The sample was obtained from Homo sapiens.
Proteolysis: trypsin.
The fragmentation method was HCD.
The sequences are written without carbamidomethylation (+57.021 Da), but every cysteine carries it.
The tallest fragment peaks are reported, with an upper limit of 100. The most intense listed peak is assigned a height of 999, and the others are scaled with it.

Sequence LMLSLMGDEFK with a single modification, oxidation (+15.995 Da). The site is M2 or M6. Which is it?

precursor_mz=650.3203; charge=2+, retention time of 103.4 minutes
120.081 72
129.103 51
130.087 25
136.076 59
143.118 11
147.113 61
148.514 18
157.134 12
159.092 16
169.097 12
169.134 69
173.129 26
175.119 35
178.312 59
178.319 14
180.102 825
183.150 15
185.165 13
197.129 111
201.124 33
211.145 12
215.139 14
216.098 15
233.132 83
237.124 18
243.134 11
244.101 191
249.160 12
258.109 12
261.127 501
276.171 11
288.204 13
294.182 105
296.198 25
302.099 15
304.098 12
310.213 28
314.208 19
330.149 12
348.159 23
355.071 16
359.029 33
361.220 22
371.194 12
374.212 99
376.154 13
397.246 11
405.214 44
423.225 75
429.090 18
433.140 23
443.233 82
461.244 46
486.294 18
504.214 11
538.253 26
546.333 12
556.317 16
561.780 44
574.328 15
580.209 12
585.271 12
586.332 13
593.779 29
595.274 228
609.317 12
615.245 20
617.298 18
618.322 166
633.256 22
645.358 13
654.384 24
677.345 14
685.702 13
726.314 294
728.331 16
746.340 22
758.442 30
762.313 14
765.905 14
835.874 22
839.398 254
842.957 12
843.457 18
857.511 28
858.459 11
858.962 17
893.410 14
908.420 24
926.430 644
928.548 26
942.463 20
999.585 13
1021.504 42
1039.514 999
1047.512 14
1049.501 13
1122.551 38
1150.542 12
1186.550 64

The modification is located at M2, i.e. LM[Oxidation]LSLMGDEFK. Fits M2, not M6: b2 at 261.127, y8 at 926.430 and y9 at 1039.514.

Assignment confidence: 99%
Peak annotations: 120.081 = imm. F | 129.103 = y1-H2O | 130.087 = y1-NH3 | 147.113 = y1 | 173.129 = int(LS-CO) | 197.129 = b2-CH4SO | 201.124 = int(LS) | 233.132 = a2 | 261.127 = b2 | 276.171 = y2-H2O | 294.182 = y2 | 296.198 = int(LSL-H2O) | 302.099 = int(GDE) | 304.098 = int(MGD) | 310.213 = b3-CH4SO | 314.208 = int(LSL) | 330.149 = int(M[Oxidation]LS-H2O) | 348.159 = int(M[Oxidation]LS) | 374.212 = b3 | 397.246 = b4-CH4SO | 405.214 = y3-H2O | 423.225 = y3 | 433.140 = int(MGDE) | 443.233 = b4-H2O | 461.244 = b4 | 538.253 = y4 | 546.333 = a5 | 556.317 = b5-H2O | 561.780 = y10-CH4SO++ | 574.328 = b5 | 585.271 = y10-NH3++ | 593.779 = y10++ | 595.274 = y5 | 618.322 = precursor-CH4SO++ | 726.314 = y6 | 839.398 = y7 | 908.420 = y8-H2O | 926.430 = y8 | 942.463 = b9-CH4SO | 1021.504 = y9-H2O | 1039.514 = y9 | 1122.551 = y10-CH4SO | 1186.550 = y10